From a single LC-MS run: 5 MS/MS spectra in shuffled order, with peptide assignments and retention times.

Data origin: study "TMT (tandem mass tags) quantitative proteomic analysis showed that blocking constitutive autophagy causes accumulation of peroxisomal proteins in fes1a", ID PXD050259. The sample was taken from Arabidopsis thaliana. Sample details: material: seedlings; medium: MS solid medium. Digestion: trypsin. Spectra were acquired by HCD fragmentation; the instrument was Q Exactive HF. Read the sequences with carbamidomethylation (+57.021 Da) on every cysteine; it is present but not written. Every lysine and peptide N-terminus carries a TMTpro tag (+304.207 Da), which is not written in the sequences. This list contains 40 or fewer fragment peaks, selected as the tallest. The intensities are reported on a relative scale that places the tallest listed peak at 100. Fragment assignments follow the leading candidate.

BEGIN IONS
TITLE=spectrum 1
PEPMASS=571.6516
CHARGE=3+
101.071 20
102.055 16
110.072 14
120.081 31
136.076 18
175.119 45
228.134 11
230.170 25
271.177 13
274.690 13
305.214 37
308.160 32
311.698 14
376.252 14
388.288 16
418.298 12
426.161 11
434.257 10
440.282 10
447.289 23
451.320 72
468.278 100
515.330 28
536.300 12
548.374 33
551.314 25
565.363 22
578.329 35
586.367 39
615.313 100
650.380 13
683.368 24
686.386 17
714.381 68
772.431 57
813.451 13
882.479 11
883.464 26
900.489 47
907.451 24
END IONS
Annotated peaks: 175.119 (y1 +R), 515.330 (y5), 586.367 (y6 +A), 772.431 (y8 +GE), 900.489 (y9 +Q), 468.278 (b1 +Y), 615.313 (b2 +M(ox)), 714.381 (b3 +V), 813.451 (b4 +V), 271.177 (y2-NH3), 882.479 (y9-H2O), 883.464 (y9-NH3), 551.314 (b2-CH4SO), 650.380 (b3-CH4SO), 440.282 (a1), 686.386 (a3), 228.134 (int. VQ), 101.071 (Q immonium), 102.055 (E immonium), 136.076 (Y immonium), 305.214 (whole tag)
What it could be:
1. YM(ox)VVQGEAGAVIR (prob. 0.99)
RT (min): 55.0

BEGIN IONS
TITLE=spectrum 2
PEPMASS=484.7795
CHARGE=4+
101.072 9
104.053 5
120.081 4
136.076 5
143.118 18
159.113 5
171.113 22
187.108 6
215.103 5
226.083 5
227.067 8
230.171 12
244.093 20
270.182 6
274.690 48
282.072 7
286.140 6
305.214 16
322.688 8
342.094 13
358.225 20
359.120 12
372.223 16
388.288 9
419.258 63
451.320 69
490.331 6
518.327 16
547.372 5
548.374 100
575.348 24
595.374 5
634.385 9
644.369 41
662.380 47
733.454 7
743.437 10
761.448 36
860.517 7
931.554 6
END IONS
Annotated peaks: 451.320 (y1 +K), 548.374 (y2 +P), 274.690 (y2++), 419.258 (b1 +N), 518.327 (b2 +V), 575.348 (b3 +G), 662.380 (b4 +S), 761.448 (b5 +V), 860.517 (b6 +V), 931.554 (b7 +A), 644.369 (b4-H2O), 743.437 (b5-H2O), 490.331 (a2), 634.385 (a4), 733.454 (a5), 143.118 (int. VA-CO), 159.113 (int. SV-CO), 171.113 (int. VA), 187.108 (int. SV), 215.103 (int. VD), 244.093 (int. DQ), 270.182 (int. VVA), 286.140 (int. AVD), 359.120 (int. DQD), 101.072 (Q immonium), 305.214 (whole tag)
What it could be:
1. NVGSVVAVDQDPK (prob. 0.99)
RT (min): 50.4

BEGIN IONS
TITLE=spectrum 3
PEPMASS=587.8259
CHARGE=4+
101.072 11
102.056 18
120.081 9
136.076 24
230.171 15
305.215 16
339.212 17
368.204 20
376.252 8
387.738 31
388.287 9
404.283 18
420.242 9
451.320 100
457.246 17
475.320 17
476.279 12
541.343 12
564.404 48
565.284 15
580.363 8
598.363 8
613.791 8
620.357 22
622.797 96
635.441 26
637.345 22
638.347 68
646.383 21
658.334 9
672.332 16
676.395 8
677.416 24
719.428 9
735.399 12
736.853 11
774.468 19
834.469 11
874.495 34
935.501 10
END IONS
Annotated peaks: 451.320 (y1 +K), 564.404 (y2 +I), 635.441 (y3 +A), 404.283 (b1 +V), 541.343 (b2 +H), 598.363 (b3 +G), 457.246 (b5++ +WE), 565.284 (b7++ +TD), 622.797 (b8++ +D), 672.332 (b9++ +V), 736.853 (b10++ +E), 613.791 (b8-H2O++), 101.072 (Q immonium), 102.056 (E immonium), 305.215 (whole tag)
What it could be:
1. VHGWETDDVEQIAIK (prob. 0.99)
Likely interfering peptide: GNLGIDLPPEK, charge 3, m/z 587.68; its peaks: 476.279 (b2), 580.363 (y2), 646.383 (b4), 677.416 (y3), 774.468 (y4), 874.495 (b6)
RT (min): 68.9

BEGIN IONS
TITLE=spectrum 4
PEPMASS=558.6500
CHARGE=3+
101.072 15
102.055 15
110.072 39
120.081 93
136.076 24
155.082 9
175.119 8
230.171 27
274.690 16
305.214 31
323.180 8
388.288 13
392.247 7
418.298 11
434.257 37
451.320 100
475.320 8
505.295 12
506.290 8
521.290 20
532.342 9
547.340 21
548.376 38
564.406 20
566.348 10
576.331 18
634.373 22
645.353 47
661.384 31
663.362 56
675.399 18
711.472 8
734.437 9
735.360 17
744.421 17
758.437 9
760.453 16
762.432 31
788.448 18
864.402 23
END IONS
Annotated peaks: 451.320 (y1 +K), 564.406 (y2 +I), 711.472 (y3 +F), 392.247 (b1 +S), 506.290 (b2 +N), 735.360 (b4 +ND), 864.402 (b5 +E), 102.055 (E immonium), 120.081 (F immonium), 305.214 (whole tag)
What it could be:
1. SNNDEVFIK (prob. 0.99)
RT (min): 54.4

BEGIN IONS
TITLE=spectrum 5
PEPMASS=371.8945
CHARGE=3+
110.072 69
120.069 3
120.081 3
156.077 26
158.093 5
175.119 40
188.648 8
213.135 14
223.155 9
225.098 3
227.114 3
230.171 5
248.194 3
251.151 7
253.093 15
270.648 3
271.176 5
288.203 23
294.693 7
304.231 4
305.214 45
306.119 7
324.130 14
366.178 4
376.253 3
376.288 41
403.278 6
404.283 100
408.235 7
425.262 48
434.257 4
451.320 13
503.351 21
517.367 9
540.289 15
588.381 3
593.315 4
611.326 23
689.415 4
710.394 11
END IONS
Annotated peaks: 175.119 (y1 +R), 288.203 (y2 +I), 425.262 (y3 +H), 213.135 (y3++), 540.289 (y4 +D), 270.648 (y4++), 611.326 (y5 +A), 710.394 (y6 +V), 404.283 (b1 +V), 503.351 (b2 +V), 689.415 (b4 +AD), 158.093 (y1-NH3), 271.176 (y2-NH3), 408.235 (y3-NH3), 593.315 (y5-H2O), 376.288 (a1), 223.155 (int. HI-CO), 225.098 (int. DH-CO), 251.151 (int. HI), 253.093 (int. DH), 324.130 (int. ADH), 366.178 (int. DHI), 110.072 (H immonium), 305.214 (whole tag)
What it could be:
1. VVADHIR (prob. 0.99)
RT (min): 25.2